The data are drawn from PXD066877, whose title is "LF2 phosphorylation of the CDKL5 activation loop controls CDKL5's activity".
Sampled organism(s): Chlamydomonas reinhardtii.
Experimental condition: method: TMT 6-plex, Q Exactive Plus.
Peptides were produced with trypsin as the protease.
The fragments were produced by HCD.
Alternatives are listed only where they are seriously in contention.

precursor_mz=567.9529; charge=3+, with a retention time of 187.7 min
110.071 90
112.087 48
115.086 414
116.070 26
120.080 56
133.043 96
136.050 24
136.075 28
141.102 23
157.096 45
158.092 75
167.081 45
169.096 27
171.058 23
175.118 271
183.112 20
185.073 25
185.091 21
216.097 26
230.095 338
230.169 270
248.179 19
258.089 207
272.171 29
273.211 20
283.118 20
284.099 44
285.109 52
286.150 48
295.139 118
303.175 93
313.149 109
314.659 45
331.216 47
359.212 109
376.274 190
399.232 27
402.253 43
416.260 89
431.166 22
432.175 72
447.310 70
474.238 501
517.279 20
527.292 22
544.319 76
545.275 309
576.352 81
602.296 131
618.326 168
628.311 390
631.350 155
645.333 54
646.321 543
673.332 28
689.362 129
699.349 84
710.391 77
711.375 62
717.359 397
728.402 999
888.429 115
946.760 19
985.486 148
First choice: [+229.1629]-EDATAPC[+57.0215]PSQLGAR 99%
Mods: a TMT 6/10/11-plex tag on the N-terminus and carbamidomethylation on C7
Theoretical neutral mass: 1700.8355 Da
Mass error: +0.8 ppm
Share of listed intensity explained: 79%
Protein: Uncharacterized protein (CHLRE_16g654800v5, A0A2K3CT47)
Residues: 2103-2116
Species: Chlamydomonas reinhardtii
Measured neutral mass: 1700.837 Da
Peak labels:
m/z 175.118: y1
m/z 303.175: y3
m/z 416.260: y4
m/z 544.319: y5
m/z 631.350: y6
m/z 728.402: y7
m/z 888.429: y8
m/z 985.486: y9
m/z 359.212: b1
m/z 474.238: b2
m/z 545.275: b3
m/z 646.321: b4
m/z 717.359: b5
m/z 158.092: y1-17
m/z 286.150: y3-17
m/z 399.232: y4-17
m/z 527.292: y5-17
m/z 710.391: y7-18
m/z 711.375: y7-17
m/z 628.311: b4-18
m/z 699.349: b5-18
m/z 331.216: a1
m/z 517.279: a3
m/z 618.326: a4
m/z 689.362: a5
m/z 141.102: internal AP-28
m/z 157.096: internal PS-28
m/z 167.081: internal PS-18
m/z 169.096: internal AP
m/z 185.091: internal PS
m/z 216.097: internal SQ
m/z 230.095: internal PC[+57.0215]-28
m/z 258.089: internal PC[+57.0215]
m/z 295.139: internal PSQ-18
m/z 313.149: internal PSQ
m/z 112.087: immonium R-17
m/z 133.043: immonium C(cam)
m/z 230.169: cleaved tag